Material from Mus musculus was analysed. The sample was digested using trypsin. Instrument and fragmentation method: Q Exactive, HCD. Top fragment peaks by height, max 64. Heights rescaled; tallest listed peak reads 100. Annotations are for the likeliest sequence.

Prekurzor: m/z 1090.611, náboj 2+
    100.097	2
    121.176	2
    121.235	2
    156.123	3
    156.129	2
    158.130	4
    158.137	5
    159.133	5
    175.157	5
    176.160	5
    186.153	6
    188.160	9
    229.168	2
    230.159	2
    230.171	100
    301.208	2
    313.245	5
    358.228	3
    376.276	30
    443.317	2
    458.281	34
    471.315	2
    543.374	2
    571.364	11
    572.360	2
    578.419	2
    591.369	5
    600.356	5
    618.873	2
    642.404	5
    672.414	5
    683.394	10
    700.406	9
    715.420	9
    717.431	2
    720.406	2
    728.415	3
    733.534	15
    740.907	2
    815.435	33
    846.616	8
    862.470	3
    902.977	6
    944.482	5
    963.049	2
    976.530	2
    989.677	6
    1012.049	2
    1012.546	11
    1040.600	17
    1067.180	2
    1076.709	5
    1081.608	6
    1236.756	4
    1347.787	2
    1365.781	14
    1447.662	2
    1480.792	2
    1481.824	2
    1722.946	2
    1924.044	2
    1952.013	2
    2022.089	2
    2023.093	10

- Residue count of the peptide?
  It contains 11 residues.

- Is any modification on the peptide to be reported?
  Yes, the following: a TMT 6/10/11-plex tag on the N-terminus, succinylation on K1, carbamidomethylation on C6, a TMT 6/10/11-plex tag on K10 and a TMT 6/10/11-plex tag on K11.

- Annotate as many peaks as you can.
  376.276 y1 +K(+229.16) | 733.534 y2 +K(+229.16) | 846.616 y3 +L | 1076.709 y5 +TE | 618.873 y6++ +C(+57.02) | 1365.781 y7 +E | 683.394 y7++ | 740.907 y8++ +D | 1722.946 y10 +LE | 458.281 b1 +(+229.16)-K(+100.02) | 571.364 b2 +L | 700.406 b3 +E | 815.435 b4 +D | 944.482 b5 +E | 902.977 b10++ | 543.374 a2 | 672.414 a3 | 1081.608 precursor-H2O++ | 230.171 cleaved tag

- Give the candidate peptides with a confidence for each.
  #1 (+229.16)-K(+100.02)LEDEC(+57.02)TELK(+229.16)K(+229.16) (prob. 0.90)

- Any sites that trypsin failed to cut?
  Cleavage did not occur after K10; the total is 1.

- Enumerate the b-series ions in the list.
  b1, b2, b3, b4, b5 and b10.

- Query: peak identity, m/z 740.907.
  For m/z 740.907, the assignment is y8++: the last 8 residues (DECTELKK), charge 2+.